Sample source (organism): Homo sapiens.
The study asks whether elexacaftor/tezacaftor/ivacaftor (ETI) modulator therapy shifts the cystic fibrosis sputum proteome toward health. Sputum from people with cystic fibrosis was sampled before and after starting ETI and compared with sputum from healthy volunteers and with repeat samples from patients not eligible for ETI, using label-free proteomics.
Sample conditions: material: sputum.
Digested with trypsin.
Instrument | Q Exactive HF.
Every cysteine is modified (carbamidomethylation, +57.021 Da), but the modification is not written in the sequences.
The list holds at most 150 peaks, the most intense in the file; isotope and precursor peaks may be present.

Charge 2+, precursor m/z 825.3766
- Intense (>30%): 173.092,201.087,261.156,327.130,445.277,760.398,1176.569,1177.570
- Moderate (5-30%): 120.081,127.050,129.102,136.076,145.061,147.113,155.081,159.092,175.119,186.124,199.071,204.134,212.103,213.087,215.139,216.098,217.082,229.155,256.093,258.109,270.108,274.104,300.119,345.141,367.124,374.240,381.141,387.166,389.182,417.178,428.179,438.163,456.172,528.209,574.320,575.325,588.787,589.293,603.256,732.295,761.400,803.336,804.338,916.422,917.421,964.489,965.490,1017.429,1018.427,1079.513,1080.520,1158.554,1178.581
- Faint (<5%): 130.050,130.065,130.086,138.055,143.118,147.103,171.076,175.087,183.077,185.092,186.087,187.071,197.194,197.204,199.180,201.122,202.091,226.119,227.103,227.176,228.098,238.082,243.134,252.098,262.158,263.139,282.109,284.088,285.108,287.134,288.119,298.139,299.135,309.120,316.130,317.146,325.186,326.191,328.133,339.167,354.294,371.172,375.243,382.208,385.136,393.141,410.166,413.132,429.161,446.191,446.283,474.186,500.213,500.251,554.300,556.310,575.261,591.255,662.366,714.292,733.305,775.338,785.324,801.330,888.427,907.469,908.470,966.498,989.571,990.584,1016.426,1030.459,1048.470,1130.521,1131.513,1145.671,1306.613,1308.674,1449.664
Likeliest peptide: AEGSEPDGFWEALGGK
Reliability: 0.99
Modifications: none | Chemical formula: C73H104N18O26 | Monoisotopic mass: 1648.7369 Da | Precursor mass error: +1.0 ppm | Cleavages seen: 14 of 15 | From protein: Gelsolin (GSN, P06396) | Location: 633-648 | Taxon: Homo sapiens | Measured neutral mass: 1648.739 Da | Stretches of unproven order: A1-E2
Peak labels: 120.08 is immonium F; 127.05 is GS-H2O internal; 129.10 is y1-H2O; 130.09 is y1-NH3; 145.06 is GS internal; 147.11 is y1; 159.09 is immonium W; 173.09 is a2; 183.08 is b2-H2O; 185.09 is PD-CO internal; 186.12 is y2-H2O; 187.07 is EG internal; 199.07 is SE-H2O internal; 201.09 is b2; 202.09 is b2 isotope; 204.13 is y2; 213.09 is PD internal; 217.08 is SE internal; 227.10 is EP internal; 256.09 is EGS-H2O internal; 258.11 is b3; 261.16 is y3; 262.16 is y3 isotope; 270.11 is PDG internal; 274.10 is EGS internal; 316.13 is WE internal; 317.15 is a4; 327.13 is b4-H2O; 328.13 is b4-H2O isotope; 345.14 is b4; 374.24 is y4; 375.24 is y4 isotope; 387.17 is WEA internal; 417.18 is PDGF internal; 429.16 is SEPD internal; 445.28 is y5; 446.19 is a5; 446.28 is y5 isotope; 456.17 is b5-H2O; 474.19 is b5; 500.25 is WEAL internal; 556.31 is y6-H2O; 574.32 is y6; 575.33 is y6 isotope; 588.79 is y11²⁺; 589.29 is y11²⁺ isotope; 603.26 is PDGFW internal; 732.30 is PDGFWE internal; 733.31 is PDGFWE internal isotope; 760.40 is y7; 761.40 is y7 isotope; 907.47 is y8; 908.47 is y8 isotope; 964.49 is y9; 965.49 is y9 isotope; 966.50 is y9 2nd isotope; 1079.51 is y10; 1080.52 is y10 isotope; 1158.55 is y11-H2O; 1176.57 is y11; 1177.57 is y11 isotope; 1178.58 is y11 2nd isotope; 1449.66 is y14